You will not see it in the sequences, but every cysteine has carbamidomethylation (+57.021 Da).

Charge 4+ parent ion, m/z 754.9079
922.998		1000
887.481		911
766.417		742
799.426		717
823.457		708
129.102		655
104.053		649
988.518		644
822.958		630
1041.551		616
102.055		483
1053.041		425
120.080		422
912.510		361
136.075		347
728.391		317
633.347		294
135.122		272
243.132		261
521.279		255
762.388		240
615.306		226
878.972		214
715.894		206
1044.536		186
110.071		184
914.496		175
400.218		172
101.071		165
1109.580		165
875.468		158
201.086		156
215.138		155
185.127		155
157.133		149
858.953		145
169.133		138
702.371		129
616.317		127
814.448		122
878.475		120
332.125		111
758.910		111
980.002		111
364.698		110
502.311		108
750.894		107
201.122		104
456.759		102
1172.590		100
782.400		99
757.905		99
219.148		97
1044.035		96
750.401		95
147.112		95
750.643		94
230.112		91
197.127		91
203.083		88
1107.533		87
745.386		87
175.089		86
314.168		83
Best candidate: KTQEQLALEMAELTARISQLEMARQK 0.90
Calculated monoisotopic mass: 3015.5845 Da | Matched intensity: 87% | Bond coverage: 15 of 25 | Protein: Moesin (MSN, P26038) | Protein positions: 412-437 | Protein's organism: Homo sapiens | Precursor neutral mass: 3015.602 Da
Ions assigned:
147.112: y1
502.311: y4
633.347: y5
762.388: y6
875.468: y7
715.894: y12(2+)
766.417: y13(2+)
822.958: y14(2+)
887.481: y15(2+)
922.998: y16(2+)
988.518: y17(2+)
1053.041: y18(2+)
1109.580: y19(2+)
615.306: b5
728.391: b6
364.698: b6(2+)
799.426: b7
400.218: b7(2+)
912.510: b8
456.759: b8(2+)
1041.551: b9
521.279: b9(2+)
1172.590: b10
129.102: y1-H2O
616.317: y5-NH3
757.905: y13-NH3(2+)
814.448: y14-NH3(2+)
878.475: y15-H2O(2+)
878.972: y15-NH3(2+)
980.002: y17-NH3(2+)
1044.035: y18-H2O(2+)
1044.536: y18-NH3(2+)
782.400: b7-NH3
750.401: precursor-H2O(4+)
750.643: precursor-NH3(4+)
157.133: internal-LA-CO
175.089: internal-MA-CO
185.127: internal-LA
197.127: internal-LT-H2O
201.086: internal-AE
201.122: internal-IS
203.083: internal-MA
215.138: internal-LT
230.112: internal-TQ
243.132: internal-LE
314.168: internal-ALE
332.125: internal-EMA
101.071: imm(Q)
102.055: imm(E)
104.053: imm(M)
750.894: precursor-NH3(4+) iso1
823.457: y14(2+) iso1

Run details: The sample is from Homo sapiens. For digestion, trypsin was used. Ion dissociation was performed by HCD.